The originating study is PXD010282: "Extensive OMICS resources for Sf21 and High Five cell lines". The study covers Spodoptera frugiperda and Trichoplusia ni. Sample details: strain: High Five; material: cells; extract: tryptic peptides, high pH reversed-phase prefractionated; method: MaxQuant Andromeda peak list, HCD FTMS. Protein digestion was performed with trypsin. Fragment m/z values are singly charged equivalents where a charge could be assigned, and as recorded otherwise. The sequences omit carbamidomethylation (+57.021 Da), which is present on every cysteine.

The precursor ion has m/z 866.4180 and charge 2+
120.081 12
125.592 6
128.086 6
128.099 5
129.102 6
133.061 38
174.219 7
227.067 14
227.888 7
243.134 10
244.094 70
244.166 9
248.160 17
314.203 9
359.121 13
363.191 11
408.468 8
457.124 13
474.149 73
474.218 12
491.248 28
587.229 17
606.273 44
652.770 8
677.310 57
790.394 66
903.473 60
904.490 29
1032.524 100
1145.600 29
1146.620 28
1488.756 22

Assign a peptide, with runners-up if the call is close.
DQDDLLELLADQDTK (confidence 0.99)

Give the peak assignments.
y1-H2O 129.102, b2-NH3 227.067, internal LE 243.134, b2 244.094, y2 248.160, b3 359.121, y3 363.191, b4-NH3 457.124, b4 474.149, y4-NH3 474.218, y4 491.248, b5 587.229, y5 606.273, y6 677.310, y7 790.394, y8 903.473, y9 1032.524, y10 1145.600, y13 1488.756